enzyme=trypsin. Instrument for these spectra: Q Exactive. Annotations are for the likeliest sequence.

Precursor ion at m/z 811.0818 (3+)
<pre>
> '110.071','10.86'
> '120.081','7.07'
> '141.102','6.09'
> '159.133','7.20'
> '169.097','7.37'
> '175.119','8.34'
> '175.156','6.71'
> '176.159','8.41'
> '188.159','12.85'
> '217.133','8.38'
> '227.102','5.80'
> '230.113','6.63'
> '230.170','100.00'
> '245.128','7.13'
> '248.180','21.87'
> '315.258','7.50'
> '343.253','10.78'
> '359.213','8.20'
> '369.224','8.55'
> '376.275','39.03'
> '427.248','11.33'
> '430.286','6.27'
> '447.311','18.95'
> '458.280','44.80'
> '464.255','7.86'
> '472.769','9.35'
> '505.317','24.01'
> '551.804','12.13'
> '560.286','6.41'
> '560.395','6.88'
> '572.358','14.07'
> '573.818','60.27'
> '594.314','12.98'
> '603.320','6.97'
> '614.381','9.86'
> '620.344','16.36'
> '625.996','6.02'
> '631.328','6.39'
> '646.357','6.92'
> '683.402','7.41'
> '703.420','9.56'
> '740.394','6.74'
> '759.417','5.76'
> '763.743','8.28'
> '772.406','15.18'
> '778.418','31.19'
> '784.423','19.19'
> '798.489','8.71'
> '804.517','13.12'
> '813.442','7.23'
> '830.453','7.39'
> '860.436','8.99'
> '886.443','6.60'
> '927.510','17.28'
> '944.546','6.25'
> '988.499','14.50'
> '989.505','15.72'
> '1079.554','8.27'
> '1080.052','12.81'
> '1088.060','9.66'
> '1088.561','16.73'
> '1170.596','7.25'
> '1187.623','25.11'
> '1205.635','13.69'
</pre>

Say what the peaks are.
y1	376.28
y2	505.32
y3	620.34
y6 2+	472.77
y8 2+	573.82
y9 2+	631.33
b1	343.25
b2	458.28
b3	614.38
y3-NH3	603.32
y4-NH3	759.42
y5-NH3	830.45
y6-NH3	927.51
y6-NH3 2+	464.26
y13-H3PO4 2+	860.44
b4-H3PO4	683.40
b8-H3PO4	1187.62
b8-H3PO4 2+	594.31
a1	315.26
a2	430.29
precursor-H3PO4 3+	778.42
int(PA-CO)	141.10
int(PA)	169.10
Imm-F	120.08
tag ion	230.17

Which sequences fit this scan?
(tmt)-LDRS(ph)FLEDTTPARDEK(tmt) [0.98]

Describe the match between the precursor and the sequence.
The computed m/z is 811.0805; the error is therefore +1.6 ppm.

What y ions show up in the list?
y1, y2, y3, y6, y8 and y9.

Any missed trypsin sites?
Missed cleavage count: 2; located after R3 and R13.